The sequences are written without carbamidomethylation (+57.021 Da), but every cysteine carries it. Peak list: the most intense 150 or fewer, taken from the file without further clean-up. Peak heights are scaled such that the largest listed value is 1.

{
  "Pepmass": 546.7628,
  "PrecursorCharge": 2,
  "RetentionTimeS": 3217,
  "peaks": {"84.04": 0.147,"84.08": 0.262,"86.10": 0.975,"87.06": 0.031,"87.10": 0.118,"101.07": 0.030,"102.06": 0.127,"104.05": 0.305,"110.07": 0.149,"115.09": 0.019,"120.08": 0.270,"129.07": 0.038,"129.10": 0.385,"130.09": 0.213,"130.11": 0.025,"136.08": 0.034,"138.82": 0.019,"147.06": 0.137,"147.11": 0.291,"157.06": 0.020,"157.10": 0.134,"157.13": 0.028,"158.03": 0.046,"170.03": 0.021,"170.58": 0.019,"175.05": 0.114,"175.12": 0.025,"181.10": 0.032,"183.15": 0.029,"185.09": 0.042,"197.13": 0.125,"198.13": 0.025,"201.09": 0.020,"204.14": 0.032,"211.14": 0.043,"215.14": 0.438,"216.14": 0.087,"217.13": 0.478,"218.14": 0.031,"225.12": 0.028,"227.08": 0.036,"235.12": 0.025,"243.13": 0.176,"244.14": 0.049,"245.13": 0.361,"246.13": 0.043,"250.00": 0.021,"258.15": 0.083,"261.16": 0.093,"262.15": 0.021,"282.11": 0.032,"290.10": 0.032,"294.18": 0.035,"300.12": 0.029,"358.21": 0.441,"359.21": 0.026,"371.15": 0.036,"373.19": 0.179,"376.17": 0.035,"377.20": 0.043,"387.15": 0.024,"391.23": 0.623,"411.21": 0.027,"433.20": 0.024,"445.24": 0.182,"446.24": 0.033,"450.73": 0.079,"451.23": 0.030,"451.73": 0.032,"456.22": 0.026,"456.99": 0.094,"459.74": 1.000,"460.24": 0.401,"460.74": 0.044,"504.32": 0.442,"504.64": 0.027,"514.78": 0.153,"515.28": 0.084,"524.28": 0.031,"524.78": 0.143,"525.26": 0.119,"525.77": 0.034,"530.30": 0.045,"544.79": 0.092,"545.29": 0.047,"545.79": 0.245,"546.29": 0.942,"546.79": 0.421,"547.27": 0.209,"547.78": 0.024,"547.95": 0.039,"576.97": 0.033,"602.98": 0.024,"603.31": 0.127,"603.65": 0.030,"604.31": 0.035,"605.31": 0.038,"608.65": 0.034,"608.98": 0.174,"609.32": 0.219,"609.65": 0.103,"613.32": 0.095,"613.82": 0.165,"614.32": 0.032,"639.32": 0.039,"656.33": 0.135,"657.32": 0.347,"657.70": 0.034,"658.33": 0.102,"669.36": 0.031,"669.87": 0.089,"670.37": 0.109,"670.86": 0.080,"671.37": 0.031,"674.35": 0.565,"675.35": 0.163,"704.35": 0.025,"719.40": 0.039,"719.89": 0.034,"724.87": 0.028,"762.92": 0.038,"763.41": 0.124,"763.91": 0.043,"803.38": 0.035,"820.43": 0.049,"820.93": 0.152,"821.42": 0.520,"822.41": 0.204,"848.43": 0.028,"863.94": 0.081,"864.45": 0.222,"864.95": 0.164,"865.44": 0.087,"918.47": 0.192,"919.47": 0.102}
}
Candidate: [+43.0058]-MPFQTSPGGK, probability 0.99
Mods: carbamylation on the N-terminus
Molecular formula: C47H73N13O15S
Calculated monoisotopic mass: 1091.5070 Da
Matched intensity: 40%
Taxon: Homo sapiens
Observed mass: 1091.511 Da
Ion assignments: {"84.04": "Q-NH3 immonium", "84.08": "K-NH3 immonium", "101.07": "Q immonium", "104.05": "M immonium", "120.08": "F immonium", "129.10": "y1-H2O", "130.09": "y1-NH3", "130.11": "y1-H2O+i", "147.06": "a1", "147.11": "y1", "175.05": "b1", "204.14": "y2", "261.16": "y3", "358.21": "y4", "359.21": "y4+i", "373.19": "int PFQ", "411.21": "y8^2", "445.24": "y5", "446.24": "y5+i", "450.73": "y9-H2O^2", "451.23": "y9-H2O^2+i", "459.74": "y9^2", "460.24": "y9^2+i", "460.74": "y9^2+2i", "656.33": "y7-H2O", "657.32": "y7-NH3", "658.33": "y7-NH3+i", "674.35": "y7", "675.35": "y7+i", "821.42": "y8", "822.41": "y8+i", "918.47": "y9", "919.47": "y9+i"}

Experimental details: Sample source (organism): Homo sapiens. Experimental condition: strain: U2OS; treatment: untreated; time: 0 h; extract: His10-SUMO-2 conjugate purification (denaturing). enzyme=trypsin. Fragmentation used: HCD.